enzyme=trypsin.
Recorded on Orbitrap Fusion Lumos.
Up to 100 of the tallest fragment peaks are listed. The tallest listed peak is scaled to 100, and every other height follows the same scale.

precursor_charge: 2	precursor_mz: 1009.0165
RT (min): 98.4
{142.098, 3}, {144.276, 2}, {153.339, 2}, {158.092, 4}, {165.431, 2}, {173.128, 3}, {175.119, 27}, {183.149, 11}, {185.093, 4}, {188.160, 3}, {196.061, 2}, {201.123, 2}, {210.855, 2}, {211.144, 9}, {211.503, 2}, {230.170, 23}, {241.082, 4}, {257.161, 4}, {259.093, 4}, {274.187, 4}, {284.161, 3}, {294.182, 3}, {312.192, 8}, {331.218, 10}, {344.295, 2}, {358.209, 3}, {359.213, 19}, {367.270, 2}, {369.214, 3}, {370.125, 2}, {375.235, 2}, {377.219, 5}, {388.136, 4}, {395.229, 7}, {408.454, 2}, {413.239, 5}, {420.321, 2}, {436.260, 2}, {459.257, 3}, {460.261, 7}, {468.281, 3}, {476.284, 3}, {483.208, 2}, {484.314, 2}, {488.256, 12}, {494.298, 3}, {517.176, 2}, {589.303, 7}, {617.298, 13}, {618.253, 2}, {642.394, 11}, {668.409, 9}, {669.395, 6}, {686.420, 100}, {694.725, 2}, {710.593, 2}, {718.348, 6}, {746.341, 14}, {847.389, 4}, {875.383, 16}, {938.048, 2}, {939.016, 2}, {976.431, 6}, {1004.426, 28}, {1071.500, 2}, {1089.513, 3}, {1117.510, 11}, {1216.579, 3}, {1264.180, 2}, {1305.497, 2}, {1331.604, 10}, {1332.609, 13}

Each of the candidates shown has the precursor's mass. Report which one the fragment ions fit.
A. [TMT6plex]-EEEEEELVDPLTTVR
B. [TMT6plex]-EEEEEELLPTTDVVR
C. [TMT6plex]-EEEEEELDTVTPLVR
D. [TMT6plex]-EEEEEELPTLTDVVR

The answer is [TMT6plex]-EEEEEELVDPLTTVR, option A. The number of matched b and y ions is 14 for A, 9 for B, 9 for C and 9 for D.

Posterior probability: 0.99
Matched peaks:
686.420 → y6
1004.426 → b6
175.119 → y1
230.170 → whole tag
359.213 → b1
875.383 → b5
746.341 → b4
617.298 → b3
1332.609 → b9 13C
488.256 → b2
1117.510 → b7
183.149 → int. PL-CO
1331.604 → b9
331.218 → a1
211.144 → int. PL
668.409 → y6-H2O
312.192 → int. PLT
589.303 → a3
460.261 → a2
976.431 → a6
669.395 → y6-NH3
718.348 → a4
413.239 → int. PLTT
847.389 → a5
259.093 → int. EE
257.161 → y2-NH3
388.136 → int. EEE
241.082 → int. EE-H2O
274.187 → y2
158.092 → y1-NH3
1089.513 → a7
294.182 → int. PLT-H2O
1216.579 → b8
476.284 → y4
173.128 → int. TV-CO
459.257 → y4-NH3
358.209 → y3-NH3
370.125 → int. EEE-H2O
201.123 → int. TV
517.176 → int. EEEE
375.235 → y3